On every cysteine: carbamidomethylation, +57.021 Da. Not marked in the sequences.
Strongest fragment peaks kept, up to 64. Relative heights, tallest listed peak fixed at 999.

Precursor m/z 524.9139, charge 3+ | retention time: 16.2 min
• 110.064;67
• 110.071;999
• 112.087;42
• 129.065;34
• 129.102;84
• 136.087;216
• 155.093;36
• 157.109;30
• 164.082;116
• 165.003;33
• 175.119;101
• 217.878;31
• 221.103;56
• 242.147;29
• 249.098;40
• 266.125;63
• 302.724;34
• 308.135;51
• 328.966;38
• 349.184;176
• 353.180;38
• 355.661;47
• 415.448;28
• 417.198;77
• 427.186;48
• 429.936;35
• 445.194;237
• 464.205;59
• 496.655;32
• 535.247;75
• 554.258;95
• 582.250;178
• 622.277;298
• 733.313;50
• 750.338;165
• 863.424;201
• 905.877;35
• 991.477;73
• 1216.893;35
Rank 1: [Delta:H(2)C(2)]-HGSHHQLQSADSSR, probability 0.90
Precursor error: +0.6 ppm; Intensity explained: 85%; Backbone bonds with an ion: 12 of 13; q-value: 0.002; Source protein: Filaggrin (FLG, P20930); Position in protein: 2005-2018; Neutral mass: 1571.720 Da
Peak identities: 110.071 -> immonium H, 112.087 -> immonium R-NH3, 136.087 -> a1, 157.109 -> y1-H2O, 164.082 -> b1, 175.119 -> y1, 221.103 -> b2, 242.147 -> QL internal, 266.125 -> HQ internal, 308.135 -> b3, 349.184 -> y3, 355.661 -> b6++, 417.198 -> a4, 427.186 -> b4-H2O, 445.194 -> b4, 464.205 -> y4, 535.247 -> y5, 554.258 -> a5, 582.250 -> b5, 622.277 -> y6, 733.313 -> y7-NH3, 750.338 -> y7, 863.424 -> y8, 991.477 -> y9

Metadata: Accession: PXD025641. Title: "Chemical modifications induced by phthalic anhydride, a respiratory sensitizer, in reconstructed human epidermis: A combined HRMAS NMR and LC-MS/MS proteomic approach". Taxon: Homo sapiens. Proteins were proteolysed with trypsin. Mass spectrometer: Q Exactive HF.